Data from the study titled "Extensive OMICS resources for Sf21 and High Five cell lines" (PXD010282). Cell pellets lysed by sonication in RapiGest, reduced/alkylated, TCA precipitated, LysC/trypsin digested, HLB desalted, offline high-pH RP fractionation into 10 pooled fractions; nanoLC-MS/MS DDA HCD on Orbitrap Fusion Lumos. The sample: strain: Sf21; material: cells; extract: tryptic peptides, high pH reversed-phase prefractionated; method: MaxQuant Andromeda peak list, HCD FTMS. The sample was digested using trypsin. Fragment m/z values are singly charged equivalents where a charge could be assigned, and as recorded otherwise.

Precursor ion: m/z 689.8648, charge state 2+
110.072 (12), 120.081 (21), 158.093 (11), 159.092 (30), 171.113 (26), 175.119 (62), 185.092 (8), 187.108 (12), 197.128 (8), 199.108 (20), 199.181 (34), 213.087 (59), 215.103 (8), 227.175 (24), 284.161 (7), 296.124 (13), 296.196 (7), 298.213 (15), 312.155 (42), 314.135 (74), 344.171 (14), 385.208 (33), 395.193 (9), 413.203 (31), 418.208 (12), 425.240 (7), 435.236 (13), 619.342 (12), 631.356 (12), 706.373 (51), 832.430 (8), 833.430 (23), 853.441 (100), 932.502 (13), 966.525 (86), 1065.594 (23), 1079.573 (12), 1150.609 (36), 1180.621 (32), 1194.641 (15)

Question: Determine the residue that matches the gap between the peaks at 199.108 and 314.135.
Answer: Taking the difference yields 115.027, in agreement with aspartate (D), residue mass 115.027.

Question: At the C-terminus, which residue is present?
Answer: Arginine (R)

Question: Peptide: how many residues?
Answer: A total of 12 residues.

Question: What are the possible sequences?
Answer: TPDVLFSTTLER, probability 99%

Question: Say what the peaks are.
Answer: y1 = 175.119; y5 = 619.342; y6 = 706.373; y7 = 853.441; y8 = 966.525; y9 = 1065.594; y10 = 1180.621; b2 = 199.108; b3 = 314.135; b4 = 413.203; y1-NH3 = 158.093; b3-H2O = 296.124; b4-H2O = 395.193; a2 = 171.113; a4 = 385.208; int(PD-CO) = 185.092; int(DV-CO) = 187.108; int(PD) = 213.087; int(DV) = 215.103; int(PDV) = 312.155; int(PDVL) = 425.240; Imm-F = 120.081

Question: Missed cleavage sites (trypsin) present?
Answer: No.

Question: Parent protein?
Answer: Cyclin-G-associated kinase (LOC118262157, A0A9R0E2S4, Spodoptera frugiperda), residues 753 to 764 (other genes whose proteins hold it: 1).